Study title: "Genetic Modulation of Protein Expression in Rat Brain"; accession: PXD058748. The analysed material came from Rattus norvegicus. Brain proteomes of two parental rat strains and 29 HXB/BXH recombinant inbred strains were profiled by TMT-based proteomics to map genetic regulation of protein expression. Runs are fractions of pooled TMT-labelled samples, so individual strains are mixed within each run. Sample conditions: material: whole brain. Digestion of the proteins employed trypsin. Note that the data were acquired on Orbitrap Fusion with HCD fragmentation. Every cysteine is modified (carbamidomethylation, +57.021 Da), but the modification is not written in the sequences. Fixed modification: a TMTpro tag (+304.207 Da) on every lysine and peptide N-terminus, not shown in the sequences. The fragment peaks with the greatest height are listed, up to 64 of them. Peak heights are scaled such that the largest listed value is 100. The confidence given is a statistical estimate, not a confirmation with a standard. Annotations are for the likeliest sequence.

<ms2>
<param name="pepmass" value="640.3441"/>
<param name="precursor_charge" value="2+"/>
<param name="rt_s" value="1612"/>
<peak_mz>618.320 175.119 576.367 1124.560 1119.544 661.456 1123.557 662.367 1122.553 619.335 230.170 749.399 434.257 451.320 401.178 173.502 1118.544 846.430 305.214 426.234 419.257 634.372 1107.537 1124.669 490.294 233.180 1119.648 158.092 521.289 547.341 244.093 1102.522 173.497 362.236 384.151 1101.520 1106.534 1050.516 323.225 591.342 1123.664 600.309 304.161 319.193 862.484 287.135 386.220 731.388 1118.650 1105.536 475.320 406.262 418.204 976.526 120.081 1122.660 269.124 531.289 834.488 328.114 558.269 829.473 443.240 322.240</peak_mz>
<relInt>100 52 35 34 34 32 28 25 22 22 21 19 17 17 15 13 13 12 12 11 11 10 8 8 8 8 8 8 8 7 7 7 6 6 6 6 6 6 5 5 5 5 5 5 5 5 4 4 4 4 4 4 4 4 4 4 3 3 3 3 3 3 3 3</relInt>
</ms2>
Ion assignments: y1 = 175.119; y2 = 304.161; y3 = 418.204; y4 = 531.289; y5 = 618.320; y7 = 846.430; b1 = 434.257; b2 = 547.341; b3 = 662.367; b4 = 749.399; b5 = 862.484; b6 = 976.526; y1-NH3 = 158.092; y2-NH3 = 287.135; y3-NH3 = 401.178; y5-H2O = 600.309; b4-H2O = 731.388; a1 = 406.262; a3 = 634.372; a5 = 834.488; whole tag = 305.214
Plausible peptides: {"EIDSLNER": "99%"}
Mass error: -0.3 ppm; Explained intensity: 41%; Bonds covered: 7 of 7; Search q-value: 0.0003; Protein match: WD repeat-containing protein 37 (Wdr37, A0ABK0LE87); Protein positions: 82-89; Species: Rattus norvegicus; Measured neutral mass: 1278.674 Da